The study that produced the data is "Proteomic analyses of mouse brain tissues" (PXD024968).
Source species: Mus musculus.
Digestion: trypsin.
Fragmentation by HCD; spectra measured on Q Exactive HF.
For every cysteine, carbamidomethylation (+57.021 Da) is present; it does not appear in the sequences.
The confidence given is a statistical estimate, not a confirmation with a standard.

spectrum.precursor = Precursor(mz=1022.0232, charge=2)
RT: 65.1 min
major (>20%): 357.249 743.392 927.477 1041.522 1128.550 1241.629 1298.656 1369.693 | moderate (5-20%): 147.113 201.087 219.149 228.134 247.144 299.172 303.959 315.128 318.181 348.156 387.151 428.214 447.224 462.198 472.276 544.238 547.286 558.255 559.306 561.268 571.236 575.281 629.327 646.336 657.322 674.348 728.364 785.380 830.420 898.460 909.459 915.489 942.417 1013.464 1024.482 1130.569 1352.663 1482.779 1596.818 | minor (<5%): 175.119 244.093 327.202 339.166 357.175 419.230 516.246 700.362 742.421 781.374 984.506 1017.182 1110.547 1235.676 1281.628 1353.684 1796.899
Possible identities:
  VFAENLAGLSNPSPSSDPIK [99%]
PTMs: none
Elemental formula: C90H143N23O31
Matched intensity: 88%
Cleavages seen: 17 of 19
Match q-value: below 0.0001
From protein: Titin (Ttn, A2ASS6)
Residues: 19566-19585
Neutral mass: 2042.032 Da
Fragment annotation:
| m/z | ion |
|---|---|
| 147.113 | y1 |
| 201.087 | AE internal |
| 219.149 | a2 |
| 228.134 | NL internal |
| 244.093 | EN internal |
| 247.144 | b2 |
| 299.172 | NLA internal |
| 315.128 | AEN internal |
| 318.181 | b3 |
| 339.166 | ENL-H2O internal |
| 348.156 | FAE internal |
| 357.175 | ENL internal |
| 357.249 | y3 |
| 387.151 | PSSD internal |
| 419.230 | a4 |
| 428.214 | AENL internal |
| 447.224 | b4 |
| 462.198 | FAEN internal |
| 472.276 | y4 |
| 544.238 | b5-NH3 |
| 559.306 | y5 |
| 561.268 | b5 |
| 571.236 | PSPSSD internal |
| 646.336 | y6 |
| 657.322 | b6-NH3 |
| 674.348 | b6 |
| 728.364 | b7-NH3 |
| 743.392 | y7 |
| 785.380 | b8-NH3 |
| 830.420 | y8 |
| 898.460 | b9-NH3 |
| 909.459 | y9-H2O |
| 915.489 | b9 |
| 927.477 | y9 |
| 984.506 | b10-H2O |
| 1041.522 | y10 |
| 1110.547 | y11-H2O |
| 1128.550 | y11 |
| 1241.629 | y12 |
| 1281.628 | y13-NH3 |
| 1298.656 | y13 |
| 1352.663 | y14-NH3 |
| 1369.693 | y14 |
| 1482.779 | y15 |
| 1596.818 | y16 |
| 1796.899 | y18 |